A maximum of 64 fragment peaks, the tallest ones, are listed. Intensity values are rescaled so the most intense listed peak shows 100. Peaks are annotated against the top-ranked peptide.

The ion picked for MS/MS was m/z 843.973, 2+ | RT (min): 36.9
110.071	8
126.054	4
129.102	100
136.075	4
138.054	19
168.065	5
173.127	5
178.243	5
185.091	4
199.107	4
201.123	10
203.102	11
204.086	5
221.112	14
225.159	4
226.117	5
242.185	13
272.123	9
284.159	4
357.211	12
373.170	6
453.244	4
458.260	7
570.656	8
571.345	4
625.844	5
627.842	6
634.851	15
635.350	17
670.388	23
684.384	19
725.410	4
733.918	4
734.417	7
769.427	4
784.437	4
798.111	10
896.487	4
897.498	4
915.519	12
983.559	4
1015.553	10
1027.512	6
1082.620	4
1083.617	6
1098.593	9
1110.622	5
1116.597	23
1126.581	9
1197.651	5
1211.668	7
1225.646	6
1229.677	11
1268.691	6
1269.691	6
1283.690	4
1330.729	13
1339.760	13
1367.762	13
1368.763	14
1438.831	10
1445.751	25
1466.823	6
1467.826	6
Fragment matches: y2 +TT = 221.112, y10 = 1015.553, y11 +T = 1116.597, y12 +L = 1229.677, y13 +T = 1330.729, y14 +D = 1445.751, b2 +LK = 242.185, b3 +D = 357.211, b4 +T = 458.260, b5 +L = 571.345, b8 +TSR = 915.519, b10 +PA = 1083.617, b11 +Q = 1211.668, b12 +G = 1268.691, b12^2+ = 634.851, b13 +V = 1367.762, b13^2+ = 684.384, b14 +V = 1466.823, b14^2+ = 733.918, b15^2+ +T = 784.437, y2-H2O = 203.102, y11-H2O = 1098.593, b2-NH3 = 225.159, b12-H2O^2+ = 625.844, b14-NH3^2+ = 725.410, a13 = 1339.760, a14 = 1438.831, internal-VT-CO = 173.127, internal-VT = 201.123, internal-PAQGV = 453.244, b12^2+ M+1 = 635.350, b14^2+ M+1 = 734.417, b12 M+1 = 1269.691, b13 M+1 = 1368.763, b14 M+1 = 1467.826
Matches:
  LKDTLTSRPAQGVVTT (very strong)
Backbone bonds with an ion: 12 of 15 | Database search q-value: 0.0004 | Protein: Fibronectin (FN1, P02751) | Position in protein: 1886-1901 | Measured neutral mass: 1685.931 Da | Residues whose order the peaks leave open: L1-K2, S7-R8, P9-A10

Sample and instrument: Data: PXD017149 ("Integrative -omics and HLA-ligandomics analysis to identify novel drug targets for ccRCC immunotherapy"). The sample analysed here came from Homo sapiens. Recorded for this sample: material: tumor tissue; clinical group: clear cell renal cell carcinoma; extract: HLA class II peptides (Tü39 and L243 immunoprecipitation). The peptides under study were measured in the absence of a protease digestion step. The instrument in this experiment was LTQ Orbitrap; ions were fragmented by HCD.